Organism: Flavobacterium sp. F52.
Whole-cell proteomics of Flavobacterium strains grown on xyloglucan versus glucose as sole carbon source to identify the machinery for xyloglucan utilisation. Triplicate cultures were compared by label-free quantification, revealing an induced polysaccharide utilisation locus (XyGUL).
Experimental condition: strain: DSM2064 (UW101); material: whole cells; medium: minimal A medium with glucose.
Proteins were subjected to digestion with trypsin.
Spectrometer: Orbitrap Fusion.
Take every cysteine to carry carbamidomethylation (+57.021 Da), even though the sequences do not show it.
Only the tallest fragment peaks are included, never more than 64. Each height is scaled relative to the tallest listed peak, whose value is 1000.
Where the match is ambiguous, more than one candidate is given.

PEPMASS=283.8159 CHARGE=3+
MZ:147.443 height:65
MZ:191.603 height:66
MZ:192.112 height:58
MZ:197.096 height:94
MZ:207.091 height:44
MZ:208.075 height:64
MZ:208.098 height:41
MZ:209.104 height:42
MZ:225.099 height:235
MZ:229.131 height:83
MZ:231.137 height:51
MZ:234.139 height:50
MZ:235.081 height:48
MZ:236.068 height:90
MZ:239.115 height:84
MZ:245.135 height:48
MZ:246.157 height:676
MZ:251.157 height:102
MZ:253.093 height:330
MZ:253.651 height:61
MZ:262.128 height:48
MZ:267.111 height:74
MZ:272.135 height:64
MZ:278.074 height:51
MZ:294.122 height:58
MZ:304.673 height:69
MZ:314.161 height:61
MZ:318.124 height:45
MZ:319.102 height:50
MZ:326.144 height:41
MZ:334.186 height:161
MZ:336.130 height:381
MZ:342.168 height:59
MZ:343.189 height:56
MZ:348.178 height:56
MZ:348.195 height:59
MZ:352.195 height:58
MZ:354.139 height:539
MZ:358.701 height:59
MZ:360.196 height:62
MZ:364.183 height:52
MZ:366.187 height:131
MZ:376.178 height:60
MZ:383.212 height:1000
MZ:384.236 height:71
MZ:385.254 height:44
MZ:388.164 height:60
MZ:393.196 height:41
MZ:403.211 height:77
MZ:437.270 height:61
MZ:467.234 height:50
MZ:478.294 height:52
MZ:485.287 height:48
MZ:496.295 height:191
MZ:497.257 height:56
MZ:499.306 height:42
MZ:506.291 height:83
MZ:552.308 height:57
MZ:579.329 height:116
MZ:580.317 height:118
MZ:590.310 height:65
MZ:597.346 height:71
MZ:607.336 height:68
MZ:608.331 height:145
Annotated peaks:
| m/z | ion |
|---|---|
| 383.21 | y3 |
| 246.16 | y2 |
| 354.14 | b3 |
| 336.13 | b3-H2O |
| 253.09 | b2 |
| 225.10 | a2 |
| 496.30 | y4 |
| 334.19 | internal-HTL-H2O |
| 366.19 | y3-NH3 |
| 580.32 | y5-NH3 |
| 579.33 | y5-H2O |
| 239.12 | internal-HT |
| 229.13 | y2-NH3 |
| 597.35 | y5 |
| 358.70 | y6-H2O 2+ |
| 192.11 | y3 2+ |
| 352.20 | internal-HTL |
| 467.23 | b4 |
| 235.08 | b2-H2O |
| 209.10 | internal-HA |
| 326.14 | a3 |
ID: DHTLHAR - 0.95
Modified residues: none
Elemental formula: C35H56N14O11
Calculated mass: 848.4253 Da